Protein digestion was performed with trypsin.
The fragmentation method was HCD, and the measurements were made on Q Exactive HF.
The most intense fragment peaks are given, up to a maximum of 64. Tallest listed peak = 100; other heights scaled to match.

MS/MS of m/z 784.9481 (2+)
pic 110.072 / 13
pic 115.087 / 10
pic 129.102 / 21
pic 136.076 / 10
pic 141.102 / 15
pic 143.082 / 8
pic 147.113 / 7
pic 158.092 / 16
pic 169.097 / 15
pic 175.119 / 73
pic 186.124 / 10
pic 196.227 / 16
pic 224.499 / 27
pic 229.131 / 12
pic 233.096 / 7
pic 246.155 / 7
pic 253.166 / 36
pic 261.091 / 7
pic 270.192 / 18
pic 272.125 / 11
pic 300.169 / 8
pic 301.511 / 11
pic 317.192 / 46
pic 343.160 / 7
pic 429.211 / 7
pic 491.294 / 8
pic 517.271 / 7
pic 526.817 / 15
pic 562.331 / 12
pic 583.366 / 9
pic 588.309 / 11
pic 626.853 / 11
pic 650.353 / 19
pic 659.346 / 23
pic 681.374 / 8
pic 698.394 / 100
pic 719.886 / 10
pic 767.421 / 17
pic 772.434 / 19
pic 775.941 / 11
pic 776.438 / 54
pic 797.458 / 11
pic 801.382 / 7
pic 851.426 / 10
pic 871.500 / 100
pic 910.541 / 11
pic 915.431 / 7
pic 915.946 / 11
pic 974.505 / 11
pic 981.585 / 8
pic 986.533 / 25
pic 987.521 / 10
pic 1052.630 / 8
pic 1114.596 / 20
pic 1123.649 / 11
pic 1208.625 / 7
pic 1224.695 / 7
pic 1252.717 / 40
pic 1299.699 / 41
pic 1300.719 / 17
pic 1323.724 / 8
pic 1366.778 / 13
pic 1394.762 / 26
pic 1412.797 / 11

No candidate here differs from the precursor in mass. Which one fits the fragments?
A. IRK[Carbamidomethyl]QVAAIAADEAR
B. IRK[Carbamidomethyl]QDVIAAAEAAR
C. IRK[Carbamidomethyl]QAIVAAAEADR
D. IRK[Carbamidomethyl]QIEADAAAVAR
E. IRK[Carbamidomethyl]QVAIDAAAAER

The answer is B. For the b and y ions, the match counts are 10 for A, 27 for B, 8 for C, 10 for D and 16 for E.

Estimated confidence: highly likely, 90%
Peak assignments:
115.087: int AA-28
143.082: int AA
158.092: y1-17
175.119: y1
229.131: y2-17
246.155: y2
253.166: b2-17
270.192: b2
272.125: int AAE
300.169: y3-17
317.192: y3
343.160: int QDV
429.211: y4-17
491.294: b8^2+
517.271: y5
526.817: b9^2+
562.331: b10^2+
583.366: b4
588.309: y6
626.853: b11^2+
650.353: y12^2+
659.346: y7
681.374: b5-17
698.394: b5
719.886: y13-17^2+
772.434: y8
775.941: p-18^2+
776.438: p-17^2+
797.458: b6
871.500: y9
910.541: b7
981.585: b8
986.533: y10
1052.630: b9
1114.596: y11
1123.649: b10
1252.717: b11
1299.699: y12
1323.724: b12
1366.778: a13
1394.762: b13